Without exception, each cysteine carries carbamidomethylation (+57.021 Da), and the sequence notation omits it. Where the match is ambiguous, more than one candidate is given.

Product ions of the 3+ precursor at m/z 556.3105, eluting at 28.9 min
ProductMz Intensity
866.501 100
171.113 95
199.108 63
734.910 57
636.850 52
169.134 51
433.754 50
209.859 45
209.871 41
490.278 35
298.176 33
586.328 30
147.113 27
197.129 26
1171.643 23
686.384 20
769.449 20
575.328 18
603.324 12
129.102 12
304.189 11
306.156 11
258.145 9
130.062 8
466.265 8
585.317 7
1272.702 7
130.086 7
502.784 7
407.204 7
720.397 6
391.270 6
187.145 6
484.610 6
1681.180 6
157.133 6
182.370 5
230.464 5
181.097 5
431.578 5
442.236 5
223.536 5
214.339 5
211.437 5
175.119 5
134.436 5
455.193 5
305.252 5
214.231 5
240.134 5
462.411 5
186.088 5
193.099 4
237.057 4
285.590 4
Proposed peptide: PTPVTPAHPPTPVVEK
Posterior probability: 90%
Not ruled out: none in contention
Modifications: none
Elemental formula: C77H123N19O22
Calculated monoisotopic mass: 1665.9090 Da
Matched intensity: 76%
Bonds covered: 7 of 15
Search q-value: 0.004
Precursor neutral mass: 1665.910 Da
Peptide ends: one end was not made by the enzyme
Interpreted peaks:
129.102  y1-H2O
130.086  y1-NH3
147.113  y1
169.134  internal PV-CO
171.113  a2
181.097  b2-H2O
197.129  internal PV
199.108  b2
258.145  y2-H2O
298.176  internal TPV
306.156  internal PAH
407.204  internal TPAH
433.754  y8^2
466.265  internal PVTPA
490.278  y14^3
575.328  b6-H2O
586.328  y11^2
603.324  internal PVTPAH
636.850  y12^2
686.384  y13^2
734.910  y14^2
769.449  y7
866.501  y8
1171.643  y11
1272.702  y12

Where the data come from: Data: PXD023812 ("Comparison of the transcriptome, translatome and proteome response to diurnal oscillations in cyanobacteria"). The sample was prepared from Synechocystis sp. PCC 6803 substr. GT-I. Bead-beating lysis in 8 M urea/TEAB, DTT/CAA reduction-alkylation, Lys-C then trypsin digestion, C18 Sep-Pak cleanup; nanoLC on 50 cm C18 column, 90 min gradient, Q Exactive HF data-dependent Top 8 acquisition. The sample: strain: PCC 6803 substrain GT-I; material: cells; medium: BG-11; setting: turbidostat photobioreactor, artificial day-night light regime, 7% CO2. For digestion, trypsin was used. Which instrument and fragmentation? Q Exactive HF and HCD.